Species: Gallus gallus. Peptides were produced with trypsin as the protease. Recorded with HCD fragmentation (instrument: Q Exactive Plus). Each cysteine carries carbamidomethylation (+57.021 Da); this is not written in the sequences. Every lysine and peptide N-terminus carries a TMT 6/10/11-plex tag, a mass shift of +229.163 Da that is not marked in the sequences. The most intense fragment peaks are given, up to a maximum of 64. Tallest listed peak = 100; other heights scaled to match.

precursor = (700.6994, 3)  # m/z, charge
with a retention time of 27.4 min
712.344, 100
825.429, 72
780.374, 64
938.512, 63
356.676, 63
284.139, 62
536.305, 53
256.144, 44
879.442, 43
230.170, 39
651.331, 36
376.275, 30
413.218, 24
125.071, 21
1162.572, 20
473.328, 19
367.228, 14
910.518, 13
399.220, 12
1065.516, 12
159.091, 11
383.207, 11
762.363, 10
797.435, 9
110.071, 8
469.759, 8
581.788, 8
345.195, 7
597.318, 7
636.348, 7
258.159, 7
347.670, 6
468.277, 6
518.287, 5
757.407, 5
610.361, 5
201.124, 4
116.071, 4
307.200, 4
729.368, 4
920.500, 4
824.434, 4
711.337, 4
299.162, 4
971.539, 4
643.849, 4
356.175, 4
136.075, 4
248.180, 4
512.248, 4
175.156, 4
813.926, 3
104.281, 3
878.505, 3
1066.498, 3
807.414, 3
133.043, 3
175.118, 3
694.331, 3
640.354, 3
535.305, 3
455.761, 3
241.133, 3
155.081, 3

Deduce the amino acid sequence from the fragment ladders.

Precursor: m/z 700.6994; charge: 3+; neutral mass: 2099.076 Da.

y ions, from the C-terminus, starting at water plus a proton (19.018):
y1 376.275: +357.257 = K(+229.16)
y2 536.305: +160.030 = C(+57.02)
y3 651.331: +115.026 = D
y4 780.374: +129.043 = E
y5 879.442: +99.068 = V
y6 1065.516: +186.074 = W
y7 1162.572: +97.056 = P
Delta mass, final y ion to intact peptide (MH+): 937.51 = a gap (residues unknown)

b series, read from the N-terminus, beginning at a proton (1.007):
b1 367.228: +366.221 = H with the terminal +229.16
b2 468.277: +101.049 = T
b3 597.318: +129.041 = E
b4 712.344: +115.026 = D
b5 825.429: +113.085 = L/I
b6 938.512: +113.083 = L/I

Result: HTEDLLPWVEDCK, 2099.076 Da (calculated). Note that the steps do not separate L from I.

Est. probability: 99%
Ions assigned: 110.071 immonium H, 133.043 immonium C(cam), 159.091 immonium W, 230.170 tag ion, 256.144 int. PW-CO, 284.139 int. PW, 299.162 b3++, 347.670 b4-H2O++, 356.676 b4++, 367.228 b1+, 376.275 y1+, 383.207 int. PWV, 413.218 b5++, 468.277 b2+, 469.759 b6++, 512.248 int. PWVE, 518.287 b7++, 536.305 y2+, 581.788 y7++, 597.318 b3+, 651.331 y3+, 694.331 b4-H2O+, 712.344 b4+, 762.363 y4-H2O+, 780.374 y4+, 797.435 a5+, 807.414 b5-H2O+, 825.429 b5+, 879.442 y5+, 910.518 a6+, 920.500 b6-H2O+, 938.512 b6+, 1065.516 y6+, 1162.572 y7+